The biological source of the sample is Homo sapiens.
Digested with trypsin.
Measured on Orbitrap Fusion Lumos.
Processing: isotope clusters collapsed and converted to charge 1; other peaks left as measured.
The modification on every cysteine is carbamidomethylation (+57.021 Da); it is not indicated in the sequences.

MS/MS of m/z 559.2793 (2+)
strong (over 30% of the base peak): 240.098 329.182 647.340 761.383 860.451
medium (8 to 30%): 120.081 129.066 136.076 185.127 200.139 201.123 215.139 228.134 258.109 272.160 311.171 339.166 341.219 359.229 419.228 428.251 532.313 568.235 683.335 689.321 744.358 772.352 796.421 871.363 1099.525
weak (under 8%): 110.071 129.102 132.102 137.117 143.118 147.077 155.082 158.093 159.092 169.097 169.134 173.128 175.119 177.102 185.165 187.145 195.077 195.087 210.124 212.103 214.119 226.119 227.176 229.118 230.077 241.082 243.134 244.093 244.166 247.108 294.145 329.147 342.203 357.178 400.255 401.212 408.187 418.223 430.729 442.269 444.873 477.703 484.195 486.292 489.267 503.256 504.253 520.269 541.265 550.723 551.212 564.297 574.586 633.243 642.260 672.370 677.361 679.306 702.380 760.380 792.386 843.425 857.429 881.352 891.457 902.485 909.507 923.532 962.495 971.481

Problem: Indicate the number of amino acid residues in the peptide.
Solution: Residues: 9.

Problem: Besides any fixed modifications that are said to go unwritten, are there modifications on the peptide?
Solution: Yes. Reportable: a heavy SILAC label on R9.

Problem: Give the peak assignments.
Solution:
185.127 y1
272.160 y2
419.228 y3
532.313 y4
647.340 y5
761.383 y6
860.451 y7
430.729 y7(2+)
258.109 b2
357.178 b3
744.358 y6-NH3
843.425 y7-NH3
971.481 y8-NH3
240.098 b2-H2O
241.082 b2-NH3
339.166 b3-H2O
568.235 b5-H2O
329.182 a3
200.139 internal-QV-CO
201.123 internal-DL-CO
214.119 internal-VN
228.134 internal-QV
229.118 internal-DL
230.077 internal-ND
329.147 internal-VND
120.081 immonium F

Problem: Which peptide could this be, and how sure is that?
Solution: EQVNDLFSR[+10.0083]
Probability: 99%